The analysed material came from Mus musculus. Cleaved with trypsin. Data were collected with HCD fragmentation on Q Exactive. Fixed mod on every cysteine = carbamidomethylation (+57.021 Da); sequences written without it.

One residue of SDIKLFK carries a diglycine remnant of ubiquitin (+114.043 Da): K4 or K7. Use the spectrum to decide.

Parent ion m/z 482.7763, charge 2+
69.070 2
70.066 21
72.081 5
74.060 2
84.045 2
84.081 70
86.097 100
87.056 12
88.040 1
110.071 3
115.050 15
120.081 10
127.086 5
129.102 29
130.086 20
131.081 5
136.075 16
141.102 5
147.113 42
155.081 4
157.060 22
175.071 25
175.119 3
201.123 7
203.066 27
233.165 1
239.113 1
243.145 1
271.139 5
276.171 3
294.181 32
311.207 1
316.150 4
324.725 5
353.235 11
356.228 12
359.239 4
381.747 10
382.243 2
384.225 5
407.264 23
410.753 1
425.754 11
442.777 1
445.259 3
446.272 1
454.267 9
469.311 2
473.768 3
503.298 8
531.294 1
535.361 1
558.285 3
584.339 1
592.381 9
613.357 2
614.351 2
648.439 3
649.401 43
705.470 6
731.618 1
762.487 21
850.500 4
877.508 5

K4 bears the modification, and the peptide is SDIK[GG]LFK. K4, not K7, is consistent with y1 at 147.113, y2 at 294.181 and y3 at 407.264.

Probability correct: 0.99
Interpreted peaks:
147.11	y1
294.18	y2
407.26	y3
649.40	y4
762.49	y5
381.75	y5 2+
877.51	y6
203.07	b2
316.15	b3
558.29	b4
129.10	y1-H2O
130.09	y1-NH3
276.17	y2-H2O
175.07	a2
473.77	prec-H2O 2+
356.23	internal-IK[GG]
469.31	internal-IK[GG]L
503.30	internal-K[GG]LF
584.34	internal-DIK[GG]L
84.08	imm K-NH3
86.10	imm L/I
88.04	imm D
120.08	imm F